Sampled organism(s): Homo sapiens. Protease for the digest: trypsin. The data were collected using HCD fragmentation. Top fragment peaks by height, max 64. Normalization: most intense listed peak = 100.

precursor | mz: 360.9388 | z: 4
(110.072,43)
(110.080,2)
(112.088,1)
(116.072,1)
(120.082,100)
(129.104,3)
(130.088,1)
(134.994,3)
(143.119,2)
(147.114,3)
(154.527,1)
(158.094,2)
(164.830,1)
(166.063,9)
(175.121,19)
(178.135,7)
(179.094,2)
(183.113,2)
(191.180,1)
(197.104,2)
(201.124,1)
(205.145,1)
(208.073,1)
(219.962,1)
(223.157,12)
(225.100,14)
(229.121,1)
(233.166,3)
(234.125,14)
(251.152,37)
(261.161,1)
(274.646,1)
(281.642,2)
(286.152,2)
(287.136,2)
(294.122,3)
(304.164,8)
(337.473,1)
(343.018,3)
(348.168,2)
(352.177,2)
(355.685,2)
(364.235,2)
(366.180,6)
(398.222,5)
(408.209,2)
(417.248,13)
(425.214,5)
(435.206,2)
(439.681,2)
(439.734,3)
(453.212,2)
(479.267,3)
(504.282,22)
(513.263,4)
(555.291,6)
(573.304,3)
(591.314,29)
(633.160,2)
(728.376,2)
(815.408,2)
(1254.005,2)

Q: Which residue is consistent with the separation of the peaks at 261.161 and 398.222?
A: The gap comes to 137.061. The residue that fits is histidine (H), residue mass 137.059.

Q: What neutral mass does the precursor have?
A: 1439.726 Da, i.e. (m/z − 1.00728) × 4.

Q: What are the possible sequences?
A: FLHLDSHSSLER
Posterior probability: 0.99

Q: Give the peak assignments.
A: immonium H (110.072); immonium R-NH3 (112.088); immonium F (120.082); y1-NH3 (158.094); y1 (175.121); internal SL-H2O (183.113); internal SH-CO (197.104); internal SL (201.124); internal LH-CO (223.157); internal SH (225.100); internal LD (229.121); a2 (233.166); internal LH (251.152); b2 (261.161); y2-H2O (286.152); y2-NH3 (287.136); y2 (304.164); y6-H2O++ (355.685); internal LHL (364.235); internal HLD (366.180); b3 (398.222); y7++ (408.209); y3 (417.248); internal HSSL (425.214); internal HLDS (453.212); internal LHLD (479.267); y4 (504.282); y9-H2O++ (513.263); y5-H2O (573.304); y5 (591.314); y6 (728.376); y7 (815.408)